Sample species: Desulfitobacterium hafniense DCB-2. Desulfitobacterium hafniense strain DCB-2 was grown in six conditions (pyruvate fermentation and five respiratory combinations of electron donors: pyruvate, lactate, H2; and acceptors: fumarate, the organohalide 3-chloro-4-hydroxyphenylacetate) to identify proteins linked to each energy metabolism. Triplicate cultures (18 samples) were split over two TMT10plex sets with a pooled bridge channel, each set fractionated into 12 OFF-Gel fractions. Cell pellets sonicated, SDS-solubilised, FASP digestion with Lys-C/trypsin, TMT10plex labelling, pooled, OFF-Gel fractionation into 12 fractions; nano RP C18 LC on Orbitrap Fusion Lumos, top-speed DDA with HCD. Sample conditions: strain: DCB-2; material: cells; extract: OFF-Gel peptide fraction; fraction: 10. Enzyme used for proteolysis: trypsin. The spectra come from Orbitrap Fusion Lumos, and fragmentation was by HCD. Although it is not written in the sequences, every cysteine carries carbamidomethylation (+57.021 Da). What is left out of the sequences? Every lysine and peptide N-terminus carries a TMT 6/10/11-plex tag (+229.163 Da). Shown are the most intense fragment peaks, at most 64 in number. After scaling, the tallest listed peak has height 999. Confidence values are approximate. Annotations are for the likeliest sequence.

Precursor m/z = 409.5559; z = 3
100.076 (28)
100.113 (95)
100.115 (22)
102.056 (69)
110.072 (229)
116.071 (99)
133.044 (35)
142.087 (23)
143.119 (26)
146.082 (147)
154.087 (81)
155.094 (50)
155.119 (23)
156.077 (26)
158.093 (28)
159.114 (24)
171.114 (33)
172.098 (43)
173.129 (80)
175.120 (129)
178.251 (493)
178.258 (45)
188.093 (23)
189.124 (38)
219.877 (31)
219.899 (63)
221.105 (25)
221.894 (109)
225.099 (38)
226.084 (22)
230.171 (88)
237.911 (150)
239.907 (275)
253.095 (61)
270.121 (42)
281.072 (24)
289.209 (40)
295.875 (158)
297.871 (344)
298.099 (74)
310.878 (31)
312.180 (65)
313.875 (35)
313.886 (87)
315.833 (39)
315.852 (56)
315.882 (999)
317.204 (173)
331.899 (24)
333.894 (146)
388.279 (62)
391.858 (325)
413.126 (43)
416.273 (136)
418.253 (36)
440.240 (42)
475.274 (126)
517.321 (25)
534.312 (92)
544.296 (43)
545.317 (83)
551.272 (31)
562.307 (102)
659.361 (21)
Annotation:
immonium E 102.06
immonium H 110.07
y1-NH3 158.09
y1 175.12
cleaved tag 230.17
a1 289.21
y2 312.18
b1 317.20
a2 388.28
b2 416.27
y3 440.24
a3 517.32
b3 545.32
y4-NH3 551.27
b4 659.36
Top hit: SVENQQHR
Assignment confidence: 99%
Modifications: only the fixed ones | Molecular formula: C47[13C]4H84N17[15N]O17 | Explained intensity: 20% | Backbone bonds with an ion: 7 of 7 | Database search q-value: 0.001 | Source protein: Phospho-2-dehydro-3-deoxyheptonate aldolase (Dhaf_2517, B8FUD1) | Protein positions: 161-168 | Observed mass: 1225.646 Da | Order taken from the database: none